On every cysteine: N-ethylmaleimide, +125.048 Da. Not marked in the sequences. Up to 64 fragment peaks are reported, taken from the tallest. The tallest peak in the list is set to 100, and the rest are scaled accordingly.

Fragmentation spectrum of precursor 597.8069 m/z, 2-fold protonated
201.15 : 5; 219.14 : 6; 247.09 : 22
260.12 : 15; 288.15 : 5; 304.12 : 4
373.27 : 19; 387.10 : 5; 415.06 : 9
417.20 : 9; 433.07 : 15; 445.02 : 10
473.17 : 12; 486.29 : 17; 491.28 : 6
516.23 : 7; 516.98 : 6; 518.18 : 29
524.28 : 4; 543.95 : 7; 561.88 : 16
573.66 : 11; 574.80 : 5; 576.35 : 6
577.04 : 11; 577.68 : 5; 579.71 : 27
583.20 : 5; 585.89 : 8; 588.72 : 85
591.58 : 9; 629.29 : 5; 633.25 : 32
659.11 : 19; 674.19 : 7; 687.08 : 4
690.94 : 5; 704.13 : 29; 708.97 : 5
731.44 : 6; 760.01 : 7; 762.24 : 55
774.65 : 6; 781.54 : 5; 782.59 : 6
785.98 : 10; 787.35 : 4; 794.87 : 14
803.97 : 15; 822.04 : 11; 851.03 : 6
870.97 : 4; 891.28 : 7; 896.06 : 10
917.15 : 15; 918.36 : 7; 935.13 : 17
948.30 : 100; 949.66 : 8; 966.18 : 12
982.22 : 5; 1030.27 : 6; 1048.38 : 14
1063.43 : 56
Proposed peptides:
  MDGEEFLILK [secure]
PTMs: none
Formula: C54H87N11O17S
Monoisotopic mass: 1193.6002 Da
Share of listed intensity explained: 58%
Bond coverage: 9 of 9
Measured neutral mass: 1193.599 Da
Residues the ladder does not order: none
Fragment ions:
219.14: a2+
247.09: b2+
260.12: y2+
304.12: b3+
373.27: y3+
415.06: b4-H2O+
433.07: b4+
486.29: y4+
543.95: b5-H2O+
561.88: b5+
588.72: parent-H2O++
633.25: y5+
708.97: b6+
762.24: y6+
822.04: b7+
891.28: y7+
917.15: b8-H2O+
935.13: b8+
948.30: y8+
1030.27: b9-H2O+
1048.38: b9+
1063.43: y9+

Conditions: Enzyme used for proteolysis: trypsin. Peptides were fragmented with CID and the spectra were recorded on Orbitrap Fusion Lumos. Expect fragment mass errors of up to 0.5 m/z.